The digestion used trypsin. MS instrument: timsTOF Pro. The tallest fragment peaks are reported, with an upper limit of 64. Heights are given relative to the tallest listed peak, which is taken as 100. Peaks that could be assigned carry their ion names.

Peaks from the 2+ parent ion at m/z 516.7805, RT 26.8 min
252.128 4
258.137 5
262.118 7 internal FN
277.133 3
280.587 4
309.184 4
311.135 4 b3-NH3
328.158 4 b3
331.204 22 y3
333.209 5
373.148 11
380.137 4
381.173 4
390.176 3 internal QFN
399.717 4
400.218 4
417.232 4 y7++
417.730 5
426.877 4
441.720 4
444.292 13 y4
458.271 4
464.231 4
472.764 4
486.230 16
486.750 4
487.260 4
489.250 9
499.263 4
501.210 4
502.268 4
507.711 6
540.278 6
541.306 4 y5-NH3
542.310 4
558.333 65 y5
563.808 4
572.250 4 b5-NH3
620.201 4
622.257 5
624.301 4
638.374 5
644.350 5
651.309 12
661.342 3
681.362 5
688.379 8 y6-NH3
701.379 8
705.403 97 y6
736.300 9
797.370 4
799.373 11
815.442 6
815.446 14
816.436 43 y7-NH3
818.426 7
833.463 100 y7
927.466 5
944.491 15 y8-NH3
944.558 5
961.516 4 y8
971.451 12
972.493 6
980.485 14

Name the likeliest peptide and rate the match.
AQQFNLVGR (99%)

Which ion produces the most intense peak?
The identity of the m/z 833.463 peak is y7: the last 7 residues (QFNLVGR), charge 1+.

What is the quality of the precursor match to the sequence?
Compared with the calculated m/z (516.7829), the error amounts to -4.6 ppm.

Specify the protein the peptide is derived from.
Phosphonates import ATP-binding protein PhnC (phnC, Q9AB70), residues 93 to 101.